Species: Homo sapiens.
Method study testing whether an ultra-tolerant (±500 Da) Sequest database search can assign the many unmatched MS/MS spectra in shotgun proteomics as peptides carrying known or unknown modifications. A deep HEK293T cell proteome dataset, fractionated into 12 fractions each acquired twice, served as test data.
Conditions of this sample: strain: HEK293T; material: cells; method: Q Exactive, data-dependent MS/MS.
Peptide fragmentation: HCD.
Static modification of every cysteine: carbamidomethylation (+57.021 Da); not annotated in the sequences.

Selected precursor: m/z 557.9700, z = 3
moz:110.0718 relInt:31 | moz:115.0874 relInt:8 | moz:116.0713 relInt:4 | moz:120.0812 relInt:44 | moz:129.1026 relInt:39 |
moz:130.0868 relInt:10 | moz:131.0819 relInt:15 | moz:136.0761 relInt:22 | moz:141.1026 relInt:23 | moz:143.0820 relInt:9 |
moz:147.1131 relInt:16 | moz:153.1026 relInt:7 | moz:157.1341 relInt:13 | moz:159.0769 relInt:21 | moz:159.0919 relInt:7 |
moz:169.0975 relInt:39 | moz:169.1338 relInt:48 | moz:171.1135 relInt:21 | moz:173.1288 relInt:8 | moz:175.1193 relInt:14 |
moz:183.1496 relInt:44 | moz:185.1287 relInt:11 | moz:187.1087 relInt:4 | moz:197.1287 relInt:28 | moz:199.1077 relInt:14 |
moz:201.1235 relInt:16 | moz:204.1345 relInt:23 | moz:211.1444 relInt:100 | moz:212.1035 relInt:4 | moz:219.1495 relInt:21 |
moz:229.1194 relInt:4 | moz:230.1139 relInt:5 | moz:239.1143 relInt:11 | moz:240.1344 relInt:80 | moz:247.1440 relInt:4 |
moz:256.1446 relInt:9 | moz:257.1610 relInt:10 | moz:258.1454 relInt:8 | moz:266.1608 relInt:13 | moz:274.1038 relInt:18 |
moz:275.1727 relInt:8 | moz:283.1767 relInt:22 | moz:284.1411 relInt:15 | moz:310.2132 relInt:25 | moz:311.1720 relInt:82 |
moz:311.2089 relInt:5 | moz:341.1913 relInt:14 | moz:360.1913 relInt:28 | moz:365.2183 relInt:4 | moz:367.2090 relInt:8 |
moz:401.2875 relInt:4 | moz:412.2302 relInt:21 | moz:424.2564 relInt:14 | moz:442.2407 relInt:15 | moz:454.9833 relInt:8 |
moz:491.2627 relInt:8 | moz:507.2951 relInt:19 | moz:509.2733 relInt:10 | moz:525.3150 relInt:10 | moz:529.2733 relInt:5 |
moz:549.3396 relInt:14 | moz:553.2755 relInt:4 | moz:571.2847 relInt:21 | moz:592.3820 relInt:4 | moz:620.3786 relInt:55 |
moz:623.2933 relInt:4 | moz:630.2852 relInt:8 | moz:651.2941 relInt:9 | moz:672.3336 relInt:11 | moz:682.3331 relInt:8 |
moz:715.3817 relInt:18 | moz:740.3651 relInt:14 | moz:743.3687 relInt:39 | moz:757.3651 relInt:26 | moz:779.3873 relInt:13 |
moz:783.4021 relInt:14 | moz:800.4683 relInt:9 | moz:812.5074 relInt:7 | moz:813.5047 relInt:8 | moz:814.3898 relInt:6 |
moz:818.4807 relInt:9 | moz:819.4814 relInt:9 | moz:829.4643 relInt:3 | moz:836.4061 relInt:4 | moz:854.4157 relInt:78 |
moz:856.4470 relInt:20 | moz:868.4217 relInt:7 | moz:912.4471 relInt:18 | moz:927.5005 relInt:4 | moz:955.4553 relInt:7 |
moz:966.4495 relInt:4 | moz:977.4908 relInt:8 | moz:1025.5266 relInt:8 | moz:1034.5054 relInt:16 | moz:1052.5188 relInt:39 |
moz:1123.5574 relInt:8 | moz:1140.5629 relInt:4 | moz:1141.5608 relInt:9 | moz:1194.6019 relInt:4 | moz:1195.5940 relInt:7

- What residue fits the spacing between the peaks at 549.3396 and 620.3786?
  Measured gap 71.0390 versus residue mass 71.0371: a match to alanine (A).

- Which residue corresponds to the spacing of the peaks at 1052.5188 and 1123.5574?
  The match is alanine (A): gap 71.0386, residue mass 71.0371.

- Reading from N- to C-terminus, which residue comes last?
  G (glycine).

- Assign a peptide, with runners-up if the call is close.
  LPVPAAAPTPWETHKG
ID confidence: 99%
Alternatives: nothing close

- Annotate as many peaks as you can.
  204.1345 y2 | 341.1913 y3 | 442.2407 y4 | 571.2847 y5 | 757.3651 y6 | 854.4157 y7 | 955.4553 y8 | 1052.5188 y9 | 1123.5574 y10 | 1194.6019 y11 | 211.1444 b2 | 310.2132 b3 | 549.3396 b6 | 620.3786 b7 | 818.4807 b9 | 187.1087 y2-NH3 | 553.2755 y5-H2O | 836.4061 y7-H2O | 1034.5054 y9-H2O | 800.4683 b9-H2O | 183.1496 a2 | 592.3820 a7 | 240.1344 internal PAA | 311.1720 internal PAAA | 365.2183 internal PVPA | 367.2090 internal THK | 507.2951 internal PVPAAA | 509.2733 internal PAAAPT | 651.2941 internal PWETH | 779.3873 internal PWETHK | 110.0718 imm H | 159.0919 imm W | 819.4814 b9 isotope

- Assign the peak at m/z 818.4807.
  The peak at m/z 818.4807 is the ion b9, which here means the first 9 residues (LPVPAAAPT), charge 1+.

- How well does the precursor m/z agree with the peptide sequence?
  Calculated m/z 557.9666 implies an error of +6.1 ppm.